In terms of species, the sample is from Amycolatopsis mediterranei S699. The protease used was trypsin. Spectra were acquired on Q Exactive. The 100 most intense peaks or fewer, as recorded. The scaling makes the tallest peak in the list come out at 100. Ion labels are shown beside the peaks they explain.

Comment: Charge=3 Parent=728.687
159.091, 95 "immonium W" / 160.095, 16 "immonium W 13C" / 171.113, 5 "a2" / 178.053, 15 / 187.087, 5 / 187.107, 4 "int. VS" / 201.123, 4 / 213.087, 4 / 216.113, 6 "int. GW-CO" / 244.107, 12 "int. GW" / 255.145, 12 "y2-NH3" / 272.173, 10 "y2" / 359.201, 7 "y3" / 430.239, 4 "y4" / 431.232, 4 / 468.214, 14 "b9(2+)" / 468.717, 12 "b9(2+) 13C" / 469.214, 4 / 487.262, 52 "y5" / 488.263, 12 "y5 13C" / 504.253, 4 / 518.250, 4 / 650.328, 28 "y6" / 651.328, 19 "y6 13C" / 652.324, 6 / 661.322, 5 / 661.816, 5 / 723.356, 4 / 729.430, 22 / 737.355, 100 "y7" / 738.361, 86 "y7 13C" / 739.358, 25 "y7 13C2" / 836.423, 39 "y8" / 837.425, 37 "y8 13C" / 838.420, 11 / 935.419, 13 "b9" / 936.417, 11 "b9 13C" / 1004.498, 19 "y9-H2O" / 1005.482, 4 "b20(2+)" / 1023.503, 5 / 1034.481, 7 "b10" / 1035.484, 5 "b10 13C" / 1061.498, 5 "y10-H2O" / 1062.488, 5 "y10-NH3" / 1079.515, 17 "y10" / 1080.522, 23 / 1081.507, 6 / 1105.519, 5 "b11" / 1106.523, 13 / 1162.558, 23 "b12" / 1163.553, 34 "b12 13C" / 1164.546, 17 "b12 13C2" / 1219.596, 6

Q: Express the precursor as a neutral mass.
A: M = (m/z − 1.00728) × 3 = 2183.039 Da.

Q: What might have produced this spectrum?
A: TPNEHGLADVAGWVSYGASPR (0.99)

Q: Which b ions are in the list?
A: b9, b10, b11, b12 and b20.

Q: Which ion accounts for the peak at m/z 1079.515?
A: The signal at m/z 1079.515 is annotated y10: the last 10 residues (GWVSYGASPR), charge 1+.